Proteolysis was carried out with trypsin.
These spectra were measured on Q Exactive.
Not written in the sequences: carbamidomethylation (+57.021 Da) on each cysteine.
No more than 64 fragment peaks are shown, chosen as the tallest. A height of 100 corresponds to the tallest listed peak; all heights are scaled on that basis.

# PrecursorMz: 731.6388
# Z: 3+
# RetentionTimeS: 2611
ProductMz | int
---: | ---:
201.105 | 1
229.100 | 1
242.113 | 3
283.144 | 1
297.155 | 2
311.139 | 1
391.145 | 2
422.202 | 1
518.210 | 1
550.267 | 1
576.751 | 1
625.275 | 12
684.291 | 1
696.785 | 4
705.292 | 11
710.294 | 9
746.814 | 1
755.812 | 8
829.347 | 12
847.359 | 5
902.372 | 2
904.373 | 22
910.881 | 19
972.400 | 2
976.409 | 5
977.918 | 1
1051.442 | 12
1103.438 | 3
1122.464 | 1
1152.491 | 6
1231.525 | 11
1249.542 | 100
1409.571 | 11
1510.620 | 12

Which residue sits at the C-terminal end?
Lysine (K).

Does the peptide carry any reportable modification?
No, there is none to report.

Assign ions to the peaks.
internal PM-28 at 201.11, internal PM at 229.10, b3 at 242.11, internal YF-28 at 283.14, internal YF at 311.14, y4 at 422.20, b5-18 at 518.21, y5 at 550.27, y10^2+ at 576.75, y11^2+ at 625.28, y12^2+ at 705.29, y6 at 710.29, y13-18^2+ at 746.81, y13^2+ at 755.81, y14^2+ at 829.35, y7 at 847.36, y15-17^2+ at 902.37, y8 at 904.37, y15^2+ at 910.88, y9 at 1051.44, y10 at 1152.49, y11-18 at 1231.53, y11 at 1249.54, y12 at 1409.57, y13 at 1510.62

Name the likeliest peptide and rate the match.
SGPMYFTCPTFGHCQSGMK, 0.99

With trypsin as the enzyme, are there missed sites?
None.

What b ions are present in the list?
b3.

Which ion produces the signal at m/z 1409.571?
The ion at m/z 1409.571 is y12, corresponding to the last 12 residues (CPTFGHCQSGMK), charge 1+.